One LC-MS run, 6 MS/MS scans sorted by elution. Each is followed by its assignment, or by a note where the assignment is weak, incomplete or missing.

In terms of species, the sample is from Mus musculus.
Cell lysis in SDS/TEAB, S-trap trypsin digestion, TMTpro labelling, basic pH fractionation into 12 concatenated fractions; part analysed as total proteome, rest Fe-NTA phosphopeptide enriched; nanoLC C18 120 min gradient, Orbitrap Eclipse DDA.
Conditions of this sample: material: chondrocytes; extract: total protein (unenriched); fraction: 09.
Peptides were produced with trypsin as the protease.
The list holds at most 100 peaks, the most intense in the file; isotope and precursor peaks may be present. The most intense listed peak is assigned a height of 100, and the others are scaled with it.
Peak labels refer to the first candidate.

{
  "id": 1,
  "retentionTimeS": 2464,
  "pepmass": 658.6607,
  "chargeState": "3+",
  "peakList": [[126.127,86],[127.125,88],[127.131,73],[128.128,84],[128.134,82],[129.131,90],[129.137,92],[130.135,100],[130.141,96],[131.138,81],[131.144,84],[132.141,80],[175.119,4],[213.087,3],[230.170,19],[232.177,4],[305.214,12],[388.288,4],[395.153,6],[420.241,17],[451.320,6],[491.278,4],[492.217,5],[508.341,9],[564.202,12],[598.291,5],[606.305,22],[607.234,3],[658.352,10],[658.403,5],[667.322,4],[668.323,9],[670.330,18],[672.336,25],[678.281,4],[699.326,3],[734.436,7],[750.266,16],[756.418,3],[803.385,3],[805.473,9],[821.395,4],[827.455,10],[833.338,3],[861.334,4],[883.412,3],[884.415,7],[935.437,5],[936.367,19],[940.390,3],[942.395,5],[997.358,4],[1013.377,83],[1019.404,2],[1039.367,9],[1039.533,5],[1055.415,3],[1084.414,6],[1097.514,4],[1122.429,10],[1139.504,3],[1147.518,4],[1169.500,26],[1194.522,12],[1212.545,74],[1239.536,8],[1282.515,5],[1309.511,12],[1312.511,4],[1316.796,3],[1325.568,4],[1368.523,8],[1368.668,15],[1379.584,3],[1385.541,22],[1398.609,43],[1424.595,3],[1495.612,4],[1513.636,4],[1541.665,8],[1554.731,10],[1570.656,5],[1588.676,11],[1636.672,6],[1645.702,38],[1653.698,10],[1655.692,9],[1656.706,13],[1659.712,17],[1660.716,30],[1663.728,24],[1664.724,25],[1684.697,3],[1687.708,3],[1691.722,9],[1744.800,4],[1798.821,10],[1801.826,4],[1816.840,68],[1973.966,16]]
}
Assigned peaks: y_1 451.32, y_2 508.34, y_4 734.44, y_5 805.47, y_7 1039.53, y_10 1368.67, y_12 1554.73, b_1 420.24, b_2 491.28, b_3 606.31, b_5 821.40, b_6 935.44, b_8 1169.50, b_5-H2O 803.39, prec 1973.97, cleaved tag 305.21, reporter 126.13, reporter 127.13, reporter 127.13, reporter 128.13, reporter 128.13, reporter 129.13, reporter 129.14, reporter 130.14, reporter 130.14, reporter 131.14, reporter 131.14, reporter 132.14
Call: (+304.21)-DADSQNPDAPEGK(+304.21) and a sodium ion in place of a proton (+21.982 Da), position not fixed by the fragments (0.40) / another sequence or form (0.60)

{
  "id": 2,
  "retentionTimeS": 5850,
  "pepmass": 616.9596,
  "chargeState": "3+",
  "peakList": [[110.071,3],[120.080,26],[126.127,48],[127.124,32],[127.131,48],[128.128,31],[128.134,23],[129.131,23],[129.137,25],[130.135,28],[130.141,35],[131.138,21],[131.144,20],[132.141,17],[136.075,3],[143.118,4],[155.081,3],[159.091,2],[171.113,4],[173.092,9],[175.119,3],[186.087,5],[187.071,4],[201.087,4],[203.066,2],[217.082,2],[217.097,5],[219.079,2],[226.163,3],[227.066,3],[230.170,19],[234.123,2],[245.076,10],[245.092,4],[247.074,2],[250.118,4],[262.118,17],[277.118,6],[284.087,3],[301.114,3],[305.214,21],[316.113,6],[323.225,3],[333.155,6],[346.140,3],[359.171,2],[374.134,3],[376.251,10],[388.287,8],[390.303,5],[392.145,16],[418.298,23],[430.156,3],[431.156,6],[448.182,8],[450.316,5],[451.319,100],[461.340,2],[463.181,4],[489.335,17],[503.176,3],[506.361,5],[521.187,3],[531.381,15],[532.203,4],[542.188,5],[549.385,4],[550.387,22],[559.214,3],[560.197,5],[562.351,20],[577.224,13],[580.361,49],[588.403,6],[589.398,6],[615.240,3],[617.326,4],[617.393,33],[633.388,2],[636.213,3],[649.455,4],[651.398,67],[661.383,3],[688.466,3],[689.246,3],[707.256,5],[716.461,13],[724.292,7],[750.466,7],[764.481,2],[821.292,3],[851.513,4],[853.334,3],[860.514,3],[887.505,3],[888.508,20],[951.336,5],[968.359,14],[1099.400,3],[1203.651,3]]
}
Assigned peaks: y_1 451.32, y_1²⁺ 226.16, y_2 580.36, y_3 651.40, y_4 750.47, b_2 262.12, b_3 333.16, b_4 448.18, b_5 577.22, b_6 724.29, b_7 853.33, b_8 968.36, b_9 1099.40, y_2-H2O 562.35, y_3-H2O 633.39, b_2-NH3 245.09, b_4-NH3 431.16, b_5-H2O 559.21, b_5-NH3 560.20, b_8-NH3 951.34, a_2 234.12, internal-VA-CO 143.12, internal-VA 171.11, internal-AE-CO 173.09, internal-NA 186.09, internal-AD 187.07, internal-AE 201.09, internal-DE-CO 217.08, internal-DM-CO 219.08, internal-DE-H2O 227.07, internal-DE 245.08, internal-DM 247.07, internal-EF 277.12, internal-NAD 301.11, internal-ADE 316.11, internal-DMV 346.14, internal-DEF-H2O 374.13, internal-DEF 392.15, internal-NADE 430.16, internal-ADEF 463.18, internal-DEFE 521.19, imm. F 120.08, cleaved tag 305.21, reporter 126.13, reporter 127.12, reporter 127.13, reporter 128.13, reporter 128.13, reporter 129.13, reporter 129.14, reporter 130.14, reporter 130.14, reporter 131.14, reporter 131.14, reporter 132.14
Call: FNADEFEDMVAEK(+304.21) (0.99)
Modifications: a TMTpro tag on K13 | Cleavages seen: 11 of 12 | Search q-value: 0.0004

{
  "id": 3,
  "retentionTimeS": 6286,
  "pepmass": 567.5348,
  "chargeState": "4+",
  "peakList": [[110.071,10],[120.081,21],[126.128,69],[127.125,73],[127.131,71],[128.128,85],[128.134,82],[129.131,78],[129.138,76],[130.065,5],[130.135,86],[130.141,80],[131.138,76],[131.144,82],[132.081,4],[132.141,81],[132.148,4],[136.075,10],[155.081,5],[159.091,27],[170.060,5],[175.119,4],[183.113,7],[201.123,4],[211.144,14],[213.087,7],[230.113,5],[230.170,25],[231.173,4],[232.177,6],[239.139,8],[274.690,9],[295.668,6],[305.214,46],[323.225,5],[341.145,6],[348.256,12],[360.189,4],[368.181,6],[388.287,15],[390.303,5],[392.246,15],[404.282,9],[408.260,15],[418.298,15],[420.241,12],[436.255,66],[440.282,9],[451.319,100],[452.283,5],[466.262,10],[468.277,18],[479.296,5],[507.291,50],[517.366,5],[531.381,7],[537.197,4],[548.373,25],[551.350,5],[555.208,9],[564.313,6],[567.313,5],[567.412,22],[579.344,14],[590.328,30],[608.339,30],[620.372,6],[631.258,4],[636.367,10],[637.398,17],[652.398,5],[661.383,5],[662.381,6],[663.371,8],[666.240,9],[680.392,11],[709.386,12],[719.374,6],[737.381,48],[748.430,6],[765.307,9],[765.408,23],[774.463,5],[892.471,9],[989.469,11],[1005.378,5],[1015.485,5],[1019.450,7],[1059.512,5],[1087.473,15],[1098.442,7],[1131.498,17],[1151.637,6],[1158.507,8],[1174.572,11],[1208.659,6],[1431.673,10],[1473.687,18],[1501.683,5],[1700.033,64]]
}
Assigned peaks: y_1 451.32, y_2 637.40, y_10 1431.67, b_1 436.26, b_2 507.29, b_3 608.34, b_4 737.38, b_8 1131.50, b_12 1501.68, y_2-NH3 620.37, y_3-H2O 748.43, b_3-H2O 590.33, b_4-H2O 719.37, a_1 408.26, a_2 479.30, a_4 709.39, a_12 1473.69, imm. W 159.09, cleaved tag 305.21, reporter 126.13, reporter 127.13, reporter 127.13, reporter 128.13, reporter 128.13, reporter 129.13, reporter 129.14, reporter 130.14, reporter 130.14, reporter 131.14, reporter 131.14, reporter 132.14, reporter 132.15
Call: (+304.21)-MATEVAADALGEEWK(+304.21) and a calcium ion in place of two protons (+37.947 Da), position not fixed by the fragments (0.90)

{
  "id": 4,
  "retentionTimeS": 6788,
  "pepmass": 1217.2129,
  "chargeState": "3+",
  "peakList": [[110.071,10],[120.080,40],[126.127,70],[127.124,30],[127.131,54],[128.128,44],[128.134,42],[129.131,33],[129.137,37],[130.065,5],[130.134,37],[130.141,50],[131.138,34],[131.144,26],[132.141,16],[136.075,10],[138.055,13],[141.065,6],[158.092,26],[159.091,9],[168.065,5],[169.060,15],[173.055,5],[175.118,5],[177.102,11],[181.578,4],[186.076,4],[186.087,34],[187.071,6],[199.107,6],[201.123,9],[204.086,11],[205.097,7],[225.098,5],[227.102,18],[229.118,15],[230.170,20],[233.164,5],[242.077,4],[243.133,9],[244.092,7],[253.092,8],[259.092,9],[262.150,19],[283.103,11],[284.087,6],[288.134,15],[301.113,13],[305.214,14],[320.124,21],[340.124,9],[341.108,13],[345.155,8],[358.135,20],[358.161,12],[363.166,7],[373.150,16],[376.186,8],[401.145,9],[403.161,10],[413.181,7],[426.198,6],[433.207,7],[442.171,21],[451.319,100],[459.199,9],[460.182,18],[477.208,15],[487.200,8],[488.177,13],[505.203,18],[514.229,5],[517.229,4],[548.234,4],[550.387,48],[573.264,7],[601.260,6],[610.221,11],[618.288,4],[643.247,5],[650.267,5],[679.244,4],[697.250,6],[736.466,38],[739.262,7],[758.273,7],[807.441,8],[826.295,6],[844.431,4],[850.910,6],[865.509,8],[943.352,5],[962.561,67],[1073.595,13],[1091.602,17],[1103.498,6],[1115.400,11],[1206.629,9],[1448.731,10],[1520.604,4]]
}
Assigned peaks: y_1 451.32, y_2 550.39, y_3 736.47, y_4 865.51, y_5 962.56, y_6 1091.60, y_7 1206.63, y_10 1448.73, y_12²⁺ 850.91, b_2 186.09, b_3 301.11, b_4 358.14, b_5 505.20, b_6 618.29, y_6-H2O 1073.60, b_2-NH3 169.06, b_3-H2O 283.10, b_3-NH3 284.09, b_4-H2O 340.12, b_4-NH3 341.11, b_5-NH3 488.18, b_6-NH3 601.26, a_2 158.09, a_5 477.21, internal-DG 173.06, internal-GF-CO 177.10, internal-AD 187.07, internal-EP-CO 199.11, internal-ID-CO 201.12, internal-GF 205.10, internal-SH 225.10, internal-EP 227.10, internal-ID 229.12, internal-LE 243.13, internal-ADG 244.09, internal-HD 253.09, internal-EE 259.09, internal-DGF 320.12, internal-DLE 358.16, internal-FID 376.19, internal-PEW 413.18, internal-DGFI 433.21, internal-DLEE 487.20, imm. H 110.07, imm. F 120.08, imm. Y 136.08, imm. W 159.09, cleaved tag 305.21, reporter 126.13, reporter 127.12, reporter 127.13, reporter 128.13, reporter 128.13, reporter 129.13, reporter 129.14, reporter 130.13, reporter 130.14, reporter 131.14, reporter 131.14, reporter 132.14
Call: NADGFIDLEEYIGDM(+15.99)YSHDGNADEPEWVK(+304.21) (0.95)
Modifications: oxidation on M15 and a TMTpro tag on K29 | Cleavages seen: 14 of 28 | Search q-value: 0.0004

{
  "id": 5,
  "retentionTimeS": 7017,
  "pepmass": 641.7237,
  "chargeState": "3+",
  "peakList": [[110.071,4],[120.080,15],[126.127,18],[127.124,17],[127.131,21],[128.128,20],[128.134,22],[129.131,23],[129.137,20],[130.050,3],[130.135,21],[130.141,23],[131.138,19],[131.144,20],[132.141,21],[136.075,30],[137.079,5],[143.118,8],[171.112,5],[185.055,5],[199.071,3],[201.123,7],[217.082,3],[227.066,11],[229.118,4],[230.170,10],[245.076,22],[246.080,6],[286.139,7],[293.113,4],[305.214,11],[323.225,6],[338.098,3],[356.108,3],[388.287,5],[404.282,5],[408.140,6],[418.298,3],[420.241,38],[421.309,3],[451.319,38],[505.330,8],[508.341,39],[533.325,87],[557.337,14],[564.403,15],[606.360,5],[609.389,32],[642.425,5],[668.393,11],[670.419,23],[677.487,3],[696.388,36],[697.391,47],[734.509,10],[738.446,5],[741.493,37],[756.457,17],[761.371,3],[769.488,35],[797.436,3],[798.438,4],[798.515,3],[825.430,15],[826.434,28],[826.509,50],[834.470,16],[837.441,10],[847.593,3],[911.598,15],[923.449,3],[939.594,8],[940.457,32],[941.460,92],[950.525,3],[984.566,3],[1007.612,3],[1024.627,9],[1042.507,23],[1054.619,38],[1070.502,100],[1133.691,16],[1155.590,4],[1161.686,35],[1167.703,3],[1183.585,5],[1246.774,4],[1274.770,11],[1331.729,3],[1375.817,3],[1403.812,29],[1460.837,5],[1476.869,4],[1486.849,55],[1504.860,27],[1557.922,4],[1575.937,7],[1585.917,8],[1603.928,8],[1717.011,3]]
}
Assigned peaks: y_1 451.32, y_2 508.34, y_3 609.39, y_4 756.46, y_6 984.57, b_1 404.28, b_2 557.34, b_3 670.42, b_4 769.49, b_5 826.51, b_6 939.59, b_7 1054.62, b_8 1167.70, y_4-H2O 738.45, a_4 741.49, a_5 798.52, a_6 911.60, internal-GID 286.14, imm. H 110.07, imm. F 120.08, cleaved tag 305.21, reporter 126.13, reporter 127.12, reporter 127.13, reporter 128.13, reporter 128.13, reporter 129.13, reporter 129.14, reporter 130.14, reporter 130.14, reporter 131.14, reporter 131.14, reporter 132.14
Call: (+304.21)-VH(+15.99)LVGIDIFTGK(+304.21) (0.90)
Modifications: a TMTpro tag on the N-terminus, oxidation on H2 and a TMTpro tag on K12 | Cleavages seen: 11 of 11 | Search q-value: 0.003

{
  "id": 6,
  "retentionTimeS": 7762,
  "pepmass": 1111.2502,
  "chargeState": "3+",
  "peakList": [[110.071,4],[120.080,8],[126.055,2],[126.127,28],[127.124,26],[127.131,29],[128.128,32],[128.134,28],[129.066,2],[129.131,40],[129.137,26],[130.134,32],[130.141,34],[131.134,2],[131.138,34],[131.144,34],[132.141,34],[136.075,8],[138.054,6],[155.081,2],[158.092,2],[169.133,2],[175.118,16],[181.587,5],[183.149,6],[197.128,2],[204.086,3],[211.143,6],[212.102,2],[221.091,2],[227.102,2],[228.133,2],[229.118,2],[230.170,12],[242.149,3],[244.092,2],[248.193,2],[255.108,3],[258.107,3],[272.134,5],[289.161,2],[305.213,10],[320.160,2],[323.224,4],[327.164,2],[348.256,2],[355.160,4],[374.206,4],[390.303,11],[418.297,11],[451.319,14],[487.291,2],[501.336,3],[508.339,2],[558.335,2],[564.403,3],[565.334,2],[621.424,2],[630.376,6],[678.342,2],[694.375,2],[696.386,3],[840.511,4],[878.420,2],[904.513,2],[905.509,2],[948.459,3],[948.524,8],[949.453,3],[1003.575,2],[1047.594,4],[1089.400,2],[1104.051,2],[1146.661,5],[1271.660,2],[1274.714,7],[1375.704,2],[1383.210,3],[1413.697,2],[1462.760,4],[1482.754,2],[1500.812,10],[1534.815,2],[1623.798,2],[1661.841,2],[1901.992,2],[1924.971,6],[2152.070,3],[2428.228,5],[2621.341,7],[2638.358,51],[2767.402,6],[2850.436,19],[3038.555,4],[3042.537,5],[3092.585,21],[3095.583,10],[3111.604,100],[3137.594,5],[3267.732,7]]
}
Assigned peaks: y_1 175.12, y_2 289.16, y_5 558.34, y_9 948.52, y_10 1047.59, y_11 1146.66, y_12 1274.71, y_14 1500.81, y_17 1901.99, y_19 2152.07, y_21 2428.23, y_23 2638.36, y_24 2767.40, b_1 418.30, b_2 565.33, b_3 694.38, b_5 904.51, y_1-NH3 158.09, y_2-NH3 272.13, y_23-NH3 2621.34, y_24-NH3²⁺ 1375.70, y_25-CH4SO 2850.44, b_2-CH4SO 501.34, b_3-CH4SO 630.38, b_5-CH4SO 840.51, b_6-CH4SO 1003.58, a_1 390.30, internal-GGI 228.13, internal-YGV 320.16, internal-PEQ 355.16, internal-PIY 374.21, internal-PIYL 487.29, imm. Y 136.08, cleaved tag 305.21, reporter 126.13, reporter 127.12, reporter 127.13, reporter 128.13, reporter 128.13, reporter 129.13, reporter 129.14, reporter 130.13, reporter 130.14, reporter 131.13, reporter 131.14, reporter 131.14, reporter 132.14, b_5 M+1 905.51
Call: (+304.21)-LM(+15.99)EPIYLVEIQC(+57.02)PEQVVGGIYGVLNR, carrying a sodium ion in place of a proton (+21.982 Da) at an undetermined site (0.90)